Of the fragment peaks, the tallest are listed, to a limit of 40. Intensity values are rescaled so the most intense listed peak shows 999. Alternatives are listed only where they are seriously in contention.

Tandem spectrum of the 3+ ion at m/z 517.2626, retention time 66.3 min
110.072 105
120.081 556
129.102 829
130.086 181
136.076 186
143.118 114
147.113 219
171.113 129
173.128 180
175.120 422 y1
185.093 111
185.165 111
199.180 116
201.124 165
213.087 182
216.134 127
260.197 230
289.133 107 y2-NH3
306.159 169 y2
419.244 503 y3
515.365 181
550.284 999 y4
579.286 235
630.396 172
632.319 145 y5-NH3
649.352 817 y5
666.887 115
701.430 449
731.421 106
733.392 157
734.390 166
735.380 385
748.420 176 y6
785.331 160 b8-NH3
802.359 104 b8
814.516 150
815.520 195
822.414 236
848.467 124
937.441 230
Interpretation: AGNTSLEEVVMIMR
Confidence: probable, 90%
Modifications: none
Elemental formula: C64H112N18O22S2
Calculated mass: 1548.7640 Da
Mass error: +1.3 ppm
Order not shown by the fragments: A1-E8
Apparently also in the isolation window: SKFEQLIADLVKR (3+), giving b2 216.13, y4 515.37, y5 630.40, y6 701.43, b6 733.39, y7 814.52

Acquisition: The biological material was derived from Maribacter sp. MAR_2009_72. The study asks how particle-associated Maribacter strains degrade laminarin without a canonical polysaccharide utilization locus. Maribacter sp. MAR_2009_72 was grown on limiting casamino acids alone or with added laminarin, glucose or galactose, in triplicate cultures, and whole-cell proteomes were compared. Sample details: strain: MAR_2009_72 (DSM 29384); material: cells; medium: HaHa_100V with 0.3 g/L casamino acids; treatment: galactose; dose: 2 g/L; time: harvest at OD600 0.25. Digestion enzyme: trypsin. Instrument: Q Exactive HF; fragmentation: HCD.